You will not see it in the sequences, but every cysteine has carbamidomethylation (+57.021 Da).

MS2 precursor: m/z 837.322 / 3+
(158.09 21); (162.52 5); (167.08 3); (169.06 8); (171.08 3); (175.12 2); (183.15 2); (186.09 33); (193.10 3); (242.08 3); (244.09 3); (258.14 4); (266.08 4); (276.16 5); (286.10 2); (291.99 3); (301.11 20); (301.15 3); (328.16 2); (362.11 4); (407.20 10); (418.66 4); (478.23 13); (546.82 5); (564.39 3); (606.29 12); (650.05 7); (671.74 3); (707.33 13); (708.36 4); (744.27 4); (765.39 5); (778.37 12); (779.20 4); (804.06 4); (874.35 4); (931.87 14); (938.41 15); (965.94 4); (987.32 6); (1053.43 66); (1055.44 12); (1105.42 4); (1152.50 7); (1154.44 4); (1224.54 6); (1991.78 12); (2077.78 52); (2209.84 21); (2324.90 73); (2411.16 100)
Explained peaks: 276.16 y2, 407.20 y3, 478.23 y4, 606.29 y5, 707.33 y6, 778.37 y7, 938.41 y8, 1053.43 y9, 1152.50 y10, 874.35 y15 2+, 931.87 y16 2+, 1991.78 y17, 2209.84 y19, 1105.42 y19 2+, 2324.90 y20, 186.09 b2, 301.11 b3, 258.14 y2-H2O, 1154.44 y20-NH3 2+, 169.06 b2-NH3, 158.09 a2
Shortlist:
1. NADMSEDMQQDAVDCATQAMEK with a sodium ion in place of a proton (+21.982 Da) (unlocalised) (90%)
Neutral mass: 2508.944 Da

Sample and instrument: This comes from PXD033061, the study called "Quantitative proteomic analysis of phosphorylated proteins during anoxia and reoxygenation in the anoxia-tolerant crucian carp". This one is from Carassius carassius. Proteolytic enzyme: trypsin. The spectra were recorded on Q Exactive.